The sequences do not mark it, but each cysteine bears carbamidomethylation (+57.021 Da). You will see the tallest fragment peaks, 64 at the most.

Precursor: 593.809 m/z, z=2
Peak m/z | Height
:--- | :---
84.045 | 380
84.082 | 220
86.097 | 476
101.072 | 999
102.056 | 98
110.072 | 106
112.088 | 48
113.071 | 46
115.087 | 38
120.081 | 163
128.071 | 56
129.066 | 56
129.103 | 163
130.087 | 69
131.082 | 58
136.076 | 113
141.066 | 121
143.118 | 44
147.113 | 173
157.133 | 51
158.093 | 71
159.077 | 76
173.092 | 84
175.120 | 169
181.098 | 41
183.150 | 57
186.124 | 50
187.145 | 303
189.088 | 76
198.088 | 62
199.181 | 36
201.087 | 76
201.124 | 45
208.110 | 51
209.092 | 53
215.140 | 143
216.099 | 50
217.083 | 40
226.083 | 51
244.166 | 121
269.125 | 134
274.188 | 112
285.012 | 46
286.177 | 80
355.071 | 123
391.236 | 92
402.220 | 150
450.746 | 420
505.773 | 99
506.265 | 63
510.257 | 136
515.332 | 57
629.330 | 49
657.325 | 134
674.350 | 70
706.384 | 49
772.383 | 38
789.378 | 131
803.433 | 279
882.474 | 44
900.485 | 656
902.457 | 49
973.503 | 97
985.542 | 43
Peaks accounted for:
ion	m/z
y1+	147.11
y2+	244.17
y3+	391.24
y4+	506.27
y6+	706.38
y7+	803.43
y7++	402.22
y8+	900.49
y8++	450.75
b2+	159.08
y1-H2O+	129.10
y1-NH3+	130.09
y8-H2O+	882.47
y9-H2O++	505.77
b2-H2O+	141.07
b3-H2O+	269.13
a2+	131.08
int PPLSD	510.26
int PPLSDF	657.33
immonium Q-NH3	84.05
immonium K-NH3	84.08
immonium L/I	86.10
immonium Q	101.07
immonium F	120.08
Top candidate: ASQPPLSDFPK 0.99
PTMs: none | Theoretical neutral mass: 1185.6030 Da | Intensity explained: 64% | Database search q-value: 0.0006 | Organism: Homo sapiens | Neutral mass: 1185.603 Da | Order not shown by the fragments: A1-S2, L6-S7

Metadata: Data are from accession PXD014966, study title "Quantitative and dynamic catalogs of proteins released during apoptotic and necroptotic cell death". Organism(s): Homo sapiens. Experimental condition: time: 7 h; method: label-free. The digest was prepared with trypsin. Fragmentation technique: HCD.